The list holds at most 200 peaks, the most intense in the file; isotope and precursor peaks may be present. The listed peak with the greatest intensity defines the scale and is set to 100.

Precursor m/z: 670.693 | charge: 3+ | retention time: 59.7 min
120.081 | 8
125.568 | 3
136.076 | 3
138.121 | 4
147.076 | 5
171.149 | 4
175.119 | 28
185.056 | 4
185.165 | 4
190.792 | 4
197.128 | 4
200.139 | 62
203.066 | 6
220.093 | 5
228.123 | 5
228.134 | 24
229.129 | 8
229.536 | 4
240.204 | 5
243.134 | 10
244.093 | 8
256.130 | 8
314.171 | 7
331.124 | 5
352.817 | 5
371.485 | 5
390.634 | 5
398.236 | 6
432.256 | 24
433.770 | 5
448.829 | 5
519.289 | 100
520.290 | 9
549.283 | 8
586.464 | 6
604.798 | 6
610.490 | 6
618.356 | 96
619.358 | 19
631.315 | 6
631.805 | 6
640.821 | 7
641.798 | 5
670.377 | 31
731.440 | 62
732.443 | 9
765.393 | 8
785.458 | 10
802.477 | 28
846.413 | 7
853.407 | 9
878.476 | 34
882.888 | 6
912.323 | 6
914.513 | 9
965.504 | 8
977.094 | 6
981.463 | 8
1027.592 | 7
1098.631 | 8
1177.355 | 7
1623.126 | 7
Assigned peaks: y1+ +R (175.119), y4+ +SVA (432.256), y5+ +S (519.289), y6+ +V (618.356), y7+ +L (731.440), y8+ +A (802.477), b2+ +NI (228.134), b7+ (765.393), b8+ +I (878.476), b9+ +S (965.504), b11++ +DQ (604.798), y2-NH3+ (229.129), y8-NH3+ (785.458), b12-H2O++ (631.315), b12-NH3++ (631.805), a2+ (200.139), internal-SD-H2O (185.056), internal-SD (203.066), internal-EI (243.134), internal-DQ (244.093), internal-SDQ (331.124), y5+ M+1 (520.290), y6+ M+1 (619.358), y7+ M+1 (732.443)
Putative peptide: NILAHSEISDQALVSSVAR
Estimated confidence: 99%
Modified residues: none
Protein's organism: Candidatus Thiodictyon
Measured neutral mass: 2009.057 Da
Residues whose order the peaks leave open: N1-I2, L3-E7, D10-Q11, S16-A18

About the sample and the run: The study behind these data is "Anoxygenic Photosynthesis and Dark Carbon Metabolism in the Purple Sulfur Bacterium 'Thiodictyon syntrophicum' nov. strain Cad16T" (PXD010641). Sample origin: Candidatus Thiodictyon syntrophicum str. Cad16. Purple sulfur bacterium str. Cad16T cultures were incubated in dialysis bags in the Lake Cadagno chemocline for three months. Samples were taken during day (light) and night (dark) to compare the proteome by label-free quantitative proteomics. Sample details: strain: Cad16T; genome: GCA_002813775.1; material: cells from in situ dialysis bag culture; medium: autotrophic Pfennig's medium II; setting: Lake Cadagno chemocline, in situ. Cleavage enzyme: trypsin. Mass spectrometer: Q Exactive. Fragmentation method: HCD.